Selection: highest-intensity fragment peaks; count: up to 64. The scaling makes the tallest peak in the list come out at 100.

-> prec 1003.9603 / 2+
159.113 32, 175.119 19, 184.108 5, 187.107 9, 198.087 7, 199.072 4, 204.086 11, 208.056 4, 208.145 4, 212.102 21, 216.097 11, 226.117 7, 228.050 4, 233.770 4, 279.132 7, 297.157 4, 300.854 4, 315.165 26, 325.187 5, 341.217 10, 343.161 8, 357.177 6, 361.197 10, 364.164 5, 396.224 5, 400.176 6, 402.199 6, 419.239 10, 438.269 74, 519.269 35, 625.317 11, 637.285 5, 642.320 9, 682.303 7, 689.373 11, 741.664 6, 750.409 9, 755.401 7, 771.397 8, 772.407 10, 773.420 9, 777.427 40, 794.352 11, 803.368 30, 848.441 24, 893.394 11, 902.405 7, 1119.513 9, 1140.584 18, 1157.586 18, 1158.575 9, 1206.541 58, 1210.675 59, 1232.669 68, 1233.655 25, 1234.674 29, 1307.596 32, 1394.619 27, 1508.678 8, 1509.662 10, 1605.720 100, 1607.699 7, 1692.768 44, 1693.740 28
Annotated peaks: 159.113 [a2]; 175.119 [y1]; 184.108 [internal-PN-CO]; 187.107 [b2]; 198.087 [internal-QS-H2O]; 212.102 [internal-PN]; 216.097 [internal-QS]; 297.157 [b3-H2O]; 315.165 [b3]; 361.197 [y2]; 402.199 [b4]; 519.269 [y4]; 682.303 [b7-H2O]; 689.373 [y6]; 794.352 [y15-H2O(2+)]; 803.368 [y15(2+)]; 902.405 [y17-NH3(2+)]; 1119.513 [y10]; 1206.541 [y11]; 1307.596 [y12]; 1394.619 [y13]; 1508.678 [y14]; 1605.720 [y15]; 1692.768 [y16]
What it could be: {"SVQSPNSTSDSNNGLGTWR": "99%"}
Mods: none | Molecular formula: C81H127N27O33 | Monoisotopic mass: 2005.9090 Da | Mass error: -1.5 ppm | Share of listed intensity explained: 47% | Backbone bonds with an ion: 12 of 18 | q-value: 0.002 | Measured neutral mass: 2005.906 Da

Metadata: This sample is of Rattus norvegicus origin. Sample details: material: beta cell line (insulinoma cells); extract: anti-FLAG co-immunoprecipitate, on-bead tryptic digest. Proteins were digested with trypsin. MS2 spectra: HCD, acquired on Q Exactive.